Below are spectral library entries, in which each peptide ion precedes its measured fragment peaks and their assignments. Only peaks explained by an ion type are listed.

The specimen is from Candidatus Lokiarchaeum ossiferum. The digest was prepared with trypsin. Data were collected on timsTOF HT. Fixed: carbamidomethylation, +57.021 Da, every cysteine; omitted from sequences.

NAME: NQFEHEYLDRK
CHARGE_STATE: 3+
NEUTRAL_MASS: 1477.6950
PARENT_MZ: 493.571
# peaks
414.177=6 internal-FEH
418.241=13 y3+
480.750=49 y7++
531.324=21 y4+
545.264=29 y8++
609.797=6 y9-H2O++
618.806=100 y9++
656.281=10 b5+
673.831=6 y10-H2O++
674.324=29 y10-NH3++
682.834=8 y10++
683.336=8 y10++ isotope
694.396=8 y5+
785.315=7 b6+
823.439=7 y6+
$$$$
Reliability: confident

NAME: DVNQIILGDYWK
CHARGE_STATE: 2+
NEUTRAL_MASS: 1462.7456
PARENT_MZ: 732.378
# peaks
329.141=21 b3+
440.178=21 b4-NH3+
457.202=56 b4+
496.251=19 y3+
553.264=22 b5-NH3+
570.292=49 b5+
611.291=20 y4+
668.303=37 y5+
781.385=100 y6+
796.456=38 b7+
894.468=49 y7+
1007.548=40 y8+
$$$$
Reliability: confident

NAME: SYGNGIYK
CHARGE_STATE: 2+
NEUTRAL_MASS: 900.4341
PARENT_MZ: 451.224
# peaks
223.104=22 a2+
308.123=2 b3+
310.175=15 y2+
342.178=2 internal-GNGI
392.158=5 internal-YGNG
423.264=2 y3+
480.281=12 y4+
594.322=10 y5+
634.321=5 y6-NH3+
651.346=100 y6+
814.405=12 y7+
$$$$
Reliability: confident